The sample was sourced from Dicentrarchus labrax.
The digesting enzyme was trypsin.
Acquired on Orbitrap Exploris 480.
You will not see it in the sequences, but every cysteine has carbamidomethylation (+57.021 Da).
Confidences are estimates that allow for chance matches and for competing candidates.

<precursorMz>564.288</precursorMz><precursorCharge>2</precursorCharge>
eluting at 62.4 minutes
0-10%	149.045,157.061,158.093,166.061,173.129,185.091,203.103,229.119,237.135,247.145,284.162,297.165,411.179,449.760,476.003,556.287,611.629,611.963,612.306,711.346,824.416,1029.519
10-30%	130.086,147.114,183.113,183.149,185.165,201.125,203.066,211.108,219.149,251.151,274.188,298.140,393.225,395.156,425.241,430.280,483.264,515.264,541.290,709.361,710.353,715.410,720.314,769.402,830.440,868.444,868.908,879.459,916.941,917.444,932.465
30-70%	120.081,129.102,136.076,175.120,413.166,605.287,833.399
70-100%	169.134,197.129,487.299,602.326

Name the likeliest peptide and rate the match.
(-17.03)-QVSDLDGGVVR
Estimated confidence: secure, 99%
Competing matches: nothing close

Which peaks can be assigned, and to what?
* 158.09 = y1-NH3
* 175.12 = y1
* 183.11 = a2
* 211.11 = b2
* 274.19 = y2
* 298.14 = b3
* 395.16 = b4-H2O
* 413.17 = b4
* 430.28 = y4
* 487.30 = y5
* 602.33 = y6
* 715.41 = y7
* 830.44 = y8
Likely co-fragmented peptide: VPVLDPM(+15.99)WR, charge 2, m/z 564.80; its peaks: b2 197.13, y4 605.29, y5 720.31, y6 833.40, y7 932.47, y8 1029.52